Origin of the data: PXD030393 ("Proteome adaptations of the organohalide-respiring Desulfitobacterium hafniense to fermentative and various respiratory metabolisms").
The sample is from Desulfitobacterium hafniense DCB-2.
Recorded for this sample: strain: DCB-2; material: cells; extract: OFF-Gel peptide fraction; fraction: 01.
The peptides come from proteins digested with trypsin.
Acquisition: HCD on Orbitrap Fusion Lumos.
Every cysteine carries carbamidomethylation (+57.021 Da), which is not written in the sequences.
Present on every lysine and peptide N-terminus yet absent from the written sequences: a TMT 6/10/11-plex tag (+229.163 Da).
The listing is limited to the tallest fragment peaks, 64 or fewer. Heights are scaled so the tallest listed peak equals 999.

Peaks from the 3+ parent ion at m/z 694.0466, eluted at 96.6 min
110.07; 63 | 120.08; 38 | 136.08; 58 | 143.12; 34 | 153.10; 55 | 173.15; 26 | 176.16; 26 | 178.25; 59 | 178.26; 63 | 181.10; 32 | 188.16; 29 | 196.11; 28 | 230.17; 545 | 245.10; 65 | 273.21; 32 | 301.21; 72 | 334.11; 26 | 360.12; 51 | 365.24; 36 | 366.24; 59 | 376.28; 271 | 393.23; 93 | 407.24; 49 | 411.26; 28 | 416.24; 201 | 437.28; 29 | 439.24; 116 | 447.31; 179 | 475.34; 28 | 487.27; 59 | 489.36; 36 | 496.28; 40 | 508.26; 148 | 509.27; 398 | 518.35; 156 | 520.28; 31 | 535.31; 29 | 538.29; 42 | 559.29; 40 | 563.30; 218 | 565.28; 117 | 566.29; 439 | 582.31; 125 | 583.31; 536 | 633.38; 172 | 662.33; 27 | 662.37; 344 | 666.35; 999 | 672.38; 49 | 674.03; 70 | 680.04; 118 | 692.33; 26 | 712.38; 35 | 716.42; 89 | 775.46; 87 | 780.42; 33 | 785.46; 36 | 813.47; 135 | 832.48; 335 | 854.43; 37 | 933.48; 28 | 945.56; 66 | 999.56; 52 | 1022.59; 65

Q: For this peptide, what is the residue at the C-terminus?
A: Lysine (K).

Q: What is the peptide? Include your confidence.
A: {"ADFVIGIGGGSPM(ox)DAAK": "99%"}

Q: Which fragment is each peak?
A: immonium F at 120.08; intact tag at 230.17; a1 at 273.21; b1 at 301.21; int M(ox)DA at 334.11; int PM(ox)D at 360.12; y1 at 376.28; y6-CH4SO^2 at 407.24; b2 at 416.24; y6^2 at 439.24; y2 at 447.31; y3 at 518.35; a3 at 535.31; b3 at 563.30; y4 at 633.38; b4 at 662.37; y5-CH4SO at 716.42; b5 at 775.46; y5 at 780.42; y6-CH4SO at 813.47; b6 at 832.48; b7 at 945.56

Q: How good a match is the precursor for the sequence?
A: The error is +5.0 ppm, given a calculated m/z of 694.0432.

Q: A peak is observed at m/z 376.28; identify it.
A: The m/z 376.28 peak is y1, meaning the last residue (K), charge 1+.

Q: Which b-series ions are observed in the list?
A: b1, b2, b3, b4, b5, b6 and b7.

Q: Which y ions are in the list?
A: y1, y2, y3, y4, y5 and y6.